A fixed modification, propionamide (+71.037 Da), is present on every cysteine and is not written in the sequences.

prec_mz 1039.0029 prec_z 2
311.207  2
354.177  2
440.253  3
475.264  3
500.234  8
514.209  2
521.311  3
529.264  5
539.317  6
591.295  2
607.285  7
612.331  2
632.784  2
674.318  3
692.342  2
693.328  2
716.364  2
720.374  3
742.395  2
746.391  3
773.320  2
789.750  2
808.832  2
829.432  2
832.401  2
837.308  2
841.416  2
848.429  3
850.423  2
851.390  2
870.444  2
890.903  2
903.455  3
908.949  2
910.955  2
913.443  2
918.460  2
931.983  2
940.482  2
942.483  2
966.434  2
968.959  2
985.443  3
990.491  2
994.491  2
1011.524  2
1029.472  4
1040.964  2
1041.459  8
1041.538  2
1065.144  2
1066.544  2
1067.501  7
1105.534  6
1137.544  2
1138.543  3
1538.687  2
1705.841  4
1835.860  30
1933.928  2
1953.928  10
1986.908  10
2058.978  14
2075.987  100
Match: AAVPTVSDQAAAM(ox)QLSQCAK
Confidence: 90%
Elemental formula: C85H145N25O31S2; Calculated mass: 2075.9980 Da; Mass error: -3.2 ppm; Explained intensity: 23%; Bond coverage: 8 of 19; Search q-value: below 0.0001; Protein: Talin-2 (TLN2, Q9Y4G6); Neutral mass: 2075.991 Da
Peak annotations: 1835.860 -> y17, 500.234 -> int(PTVSD), 607.285 -> y5, 539.317 -> b6, 720.374 -> y6, 848.429 -> y7, 440.253 -> b5, 521.311 -> b6-H2O, 1138.543 -> y10 13C, 1011.524 -> b11, 1137.544 -> y10, 940.482 -> b10, 994.491 -> b11-NH3, 1538.687 -> y14

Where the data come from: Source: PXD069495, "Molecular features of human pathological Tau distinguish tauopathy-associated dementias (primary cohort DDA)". Sample: Homo sapiens. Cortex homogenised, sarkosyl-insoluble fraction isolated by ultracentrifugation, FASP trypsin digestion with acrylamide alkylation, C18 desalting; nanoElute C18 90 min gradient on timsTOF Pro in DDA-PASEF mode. Recorded for this sample: material: cerebral cortex; clinical group: Alzheimer disease; extract: sarkosyl-insoluble fraction. Digestion of the proteins employed trypsin. The experiment used timsTOF Pro as its mass spectrometer.